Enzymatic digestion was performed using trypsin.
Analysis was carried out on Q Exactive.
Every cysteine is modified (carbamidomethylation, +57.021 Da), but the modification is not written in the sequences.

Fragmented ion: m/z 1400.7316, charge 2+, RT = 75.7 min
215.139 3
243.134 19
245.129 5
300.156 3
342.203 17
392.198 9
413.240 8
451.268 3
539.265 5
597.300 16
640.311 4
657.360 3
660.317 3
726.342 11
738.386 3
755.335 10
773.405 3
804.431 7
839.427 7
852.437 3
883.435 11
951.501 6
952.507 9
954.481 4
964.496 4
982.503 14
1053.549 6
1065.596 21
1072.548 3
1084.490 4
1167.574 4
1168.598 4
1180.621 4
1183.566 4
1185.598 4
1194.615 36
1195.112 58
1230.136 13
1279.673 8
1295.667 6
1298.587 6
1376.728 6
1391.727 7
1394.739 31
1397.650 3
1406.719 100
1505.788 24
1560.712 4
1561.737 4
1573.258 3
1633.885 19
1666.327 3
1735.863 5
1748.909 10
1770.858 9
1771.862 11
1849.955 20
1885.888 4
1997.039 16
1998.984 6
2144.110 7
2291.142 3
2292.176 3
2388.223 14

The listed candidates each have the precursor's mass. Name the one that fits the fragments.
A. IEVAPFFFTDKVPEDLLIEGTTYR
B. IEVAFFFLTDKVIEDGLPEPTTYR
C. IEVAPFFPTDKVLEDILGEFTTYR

Best fit: A

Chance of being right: 99%
Identified fragments:
m/z 1406.719: y12
m/z 1195.112: y20²⁺ isotope
m/z 1194.615: y20²⁺
m/z 1394.739: b12
m/z 1505.788: y13
m/z 1065.596: y9
m/z 1849.955: y16
m/z 1633.885: y14
m/z 243.134: b2
m/z 342.203: b3
m/z 597.300: y5
m/z 1997.039: y17
m/z 2388.223: y20
m/z 1230.136: y21²⁺
m/z 726.342: y6
m/z 1748.909: y15
m/z 755.335: int(PFFFTD)
m/z 952.507: y8
m/z 392.198: int(PFF)
m/z 1279.673: y22²⁺
m/z 413.240: b4
m/z 804.431: b7
m/z 839.427: y7
m/z 2144.110: y18
m/z 1391.727: parent-H2O²⁺
m/z 1295.667: b11
m/z 951.501: b8
m/z 1376.728: b12-H2O
m/z 539.265: int(PFFF)
m/z 1735.863: b15
m/z 245.129: int(PF)
m/z 1180.621: y10
m/z 1167.574: b10
m/z 640.311: int(PFFFT)
m/z 1185.598: y20-H2O²⁺
m/z 215.139: a2
m/z 1072.548: y18²⁺
m/z 657.360: b6
m/z 300.156: int(EVA)